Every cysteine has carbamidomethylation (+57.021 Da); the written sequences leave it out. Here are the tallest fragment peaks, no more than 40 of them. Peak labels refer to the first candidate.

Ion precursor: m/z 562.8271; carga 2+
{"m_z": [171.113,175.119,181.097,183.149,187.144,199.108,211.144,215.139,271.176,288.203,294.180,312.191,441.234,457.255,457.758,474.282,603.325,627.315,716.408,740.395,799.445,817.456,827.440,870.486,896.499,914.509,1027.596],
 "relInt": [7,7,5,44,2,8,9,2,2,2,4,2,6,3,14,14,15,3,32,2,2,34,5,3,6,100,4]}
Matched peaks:
y1 +R	175.119
y2 +L	288.203
y3 +W	474.282
y4 +E	603.325
y5 +I	716.408
y6 +T	817.456
y7 +P	914.509
y7 2+	457.758
y8 +L	1027.596
b2 +PL	211.144
y2-NH3	271.176
y3-NH3	457.255
y6-H2O	799.445
y7-H2O	896.499
a2	183.149
PT-CO internal	171.113
PT-H2O internal	181.097
TI-CO internal	187.144
PT internal	199.108
TI internal	215.139
LPT-H2O internal	294.180
LPT internal	312.191
PTIE internal	441.234
PTIEW internal	627.315
PTIEWL internal	740.395
Candidate: PLPTIEWLR
Confidence: 99%
Next best: none in contention
Modifications: none; Matched intensity: 97%; Bonds covered: 8 of 8; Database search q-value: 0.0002; Source protein: Titin (Ttn, A2ASS6); Organism: Mus musculus

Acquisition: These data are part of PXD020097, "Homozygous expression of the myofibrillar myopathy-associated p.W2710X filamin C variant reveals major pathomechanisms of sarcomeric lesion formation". This sample is of Mus musculus origin. Sample conditions: material: soleus muscle fiber sarcoplasm, laser-microdissected; extract: tryptic digest. The enzyme used for digestion was trypsin. For these measurements the instrument was Q Exactive.